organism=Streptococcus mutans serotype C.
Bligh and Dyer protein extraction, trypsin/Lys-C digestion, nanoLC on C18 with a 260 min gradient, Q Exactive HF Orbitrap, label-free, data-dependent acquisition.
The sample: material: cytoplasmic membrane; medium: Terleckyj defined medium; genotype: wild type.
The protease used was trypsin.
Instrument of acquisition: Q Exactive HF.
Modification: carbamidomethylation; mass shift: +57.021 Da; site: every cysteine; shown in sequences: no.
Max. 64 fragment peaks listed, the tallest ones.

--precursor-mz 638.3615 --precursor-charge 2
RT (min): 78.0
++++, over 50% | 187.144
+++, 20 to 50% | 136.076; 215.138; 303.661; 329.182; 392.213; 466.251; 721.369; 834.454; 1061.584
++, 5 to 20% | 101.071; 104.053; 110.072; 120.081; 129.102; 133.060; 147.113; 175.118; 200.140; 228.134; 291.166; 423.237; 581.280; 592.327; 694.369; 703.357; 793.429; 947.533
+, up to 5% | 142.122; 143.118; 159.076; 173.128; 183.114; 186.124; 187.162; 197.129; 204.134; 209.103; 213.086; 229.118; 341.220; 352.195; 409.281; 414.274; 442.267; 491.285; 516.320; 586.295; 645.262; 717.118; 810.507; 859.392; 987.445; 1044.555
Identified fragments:
ion	m/z
y1-H2O	129.102
y1	147.113
y2-H2O	186.124
a2	187.144
b2-H2O	197.129
internal LN-CO	200.140
y2	204.134
b2	215.138
internal LN	228.134
y3	291.166
b3	329.182
internal LNL	341.220
y4	392.213
b4	442.267
y5	491.285
y6	592.327
y7-H2O	703.357
y7	721.369
y8	834.454
y9	947.533
y10-NH3	1044.555
y10	1061.584
ID: TLNLLETVTSGK (0.99)
PTMs: none
Calculated monoisotopic mass: 1274.7082 Da
Intensity explained: 58%
Cleavages seen: 10 of 11
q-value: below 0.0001
Protein match: Amino acid ABC transporter ATP-binding protein (IGS65_004090, A0AAX1K593)
Precursor neutral mass: 1274.708 Da